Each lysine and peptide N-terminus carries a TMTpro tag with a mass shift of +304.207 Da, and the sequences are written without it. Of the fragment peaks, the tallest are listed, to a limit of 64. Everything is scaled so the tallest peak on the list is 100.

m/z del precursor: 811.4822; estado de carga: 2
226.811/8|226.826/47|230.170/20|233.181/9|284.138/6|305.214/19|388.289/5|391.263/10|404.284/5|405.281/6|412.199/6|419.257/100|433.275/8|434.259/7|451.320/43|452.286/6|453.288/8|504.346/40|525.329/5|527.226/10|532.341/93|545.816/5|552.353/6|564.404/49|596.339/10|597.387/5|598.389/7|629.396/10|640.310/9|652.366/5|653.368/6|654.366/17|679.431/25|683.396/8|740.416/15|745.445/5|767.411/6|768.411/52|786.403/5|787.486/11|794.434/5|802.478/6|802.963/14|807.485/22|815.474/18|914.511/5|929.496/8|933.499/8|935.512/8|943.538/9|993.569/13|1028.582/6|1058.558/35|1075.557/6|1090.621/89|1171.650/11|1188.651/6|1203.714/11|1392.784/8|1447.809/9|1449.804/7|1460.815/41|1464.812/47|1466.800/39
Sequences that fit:
1. NLPWQDLK, 99%
Modified residues: only the fixed ones
Chemical formula: C63[13C]14H122N14[15N]4O19
Theoretical neutral mass: 1620.9485 Da
Intensity explained: 57%
Backbone bonds with an ion: 7 of 7
Taxon: Bdellovibrio bacteriovorus
Measured neutral mass: 1620.950 Da
Order not fixed by the main ion series: none
Peak annotations: int. PW 284.138, intact tag 305.214, a1 391.263, int. PWQ 412.199, b1 419.257, y1 451.320, a2 504.346, int. PWQD 527.226, b2 532.341, y6++ 545.816, y2 564.404, b3 629.396, int. PWQDL 640.310, y3 679.431, precursor-H2O++ 802.478, precursor-NH3++ 802.963, y4 807.485, b4 815.474, b5 943.538, y5 993.569, b6 1058.558, y6 1090.621, b7 1171.650, y7 1203.714

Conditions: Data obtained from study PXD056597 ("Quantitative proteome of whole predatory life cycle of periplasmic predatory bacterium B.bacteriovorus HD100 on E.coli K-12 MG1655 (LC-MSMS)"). Taxon: Bdellovibrio bacteriovorus HD100. Cell pellets boiled in SDS/DTT, SP3 cleanup, trypsin digestion, TMTpro 18-plex labelling with pooled reference, high-pH reversed-phase prefractionation into 9 pools, nano-LC C18 DDA on Orbitrap with HCD. Sample details: strain: HD100 and K-12 MG1655; material: cell pellet; genotype: wild type; medium: Ca/HEPES buffer. Cleaved with trypsin. Source instrument: Orbitrap Fusion Lumos.